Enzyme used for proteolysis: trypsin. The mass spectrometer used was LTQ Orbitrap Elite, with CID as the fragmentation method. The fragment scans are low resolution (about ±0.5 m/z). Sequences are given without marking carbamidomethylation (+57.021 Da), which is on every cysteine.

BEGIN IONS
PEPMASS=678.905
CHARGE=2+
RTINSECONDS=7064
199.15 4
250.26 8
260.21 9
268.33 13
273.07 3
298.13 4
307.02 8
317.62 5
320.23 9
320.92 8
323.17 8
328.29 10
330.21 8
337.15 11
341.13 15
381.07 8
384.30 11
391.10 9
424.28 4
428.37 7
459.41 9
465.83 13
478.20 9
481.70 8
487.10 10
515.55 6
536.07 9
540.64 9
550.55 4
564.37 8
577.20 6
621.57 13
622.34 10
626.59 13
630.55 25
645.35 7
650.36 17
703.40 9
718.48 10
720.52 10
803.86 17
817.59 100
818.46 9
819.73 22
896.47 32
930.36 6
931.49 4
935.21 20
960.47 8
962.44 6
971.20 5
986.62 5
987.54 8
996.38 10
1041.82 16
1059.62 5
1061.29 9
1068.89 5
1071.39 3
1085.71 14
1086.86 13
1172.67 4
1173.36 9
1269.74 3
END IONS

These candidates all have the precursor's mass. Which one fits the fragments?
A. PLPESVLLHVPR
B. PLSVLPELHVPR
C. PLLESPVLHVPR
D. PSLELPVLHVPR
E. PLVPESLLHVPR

PSLELPVLHVPR, labeled D. A count of matched b and y ions gives 4 for A, 8 for B, 7 for C, 12 for D and 5 for E.

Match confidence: 99%
Annotation: 298.13 b3 | 465.83 y8++ | 621.57 y5 or y11-H2O++ | 630.55 y11++ | 718.48 b7-H2O | 720.52 y6 | 817.59 y7 | 818.46 y7 isotope | 986.62 b9 | 1059.62 y9 | 1085.71 b10 | 1172.67 y10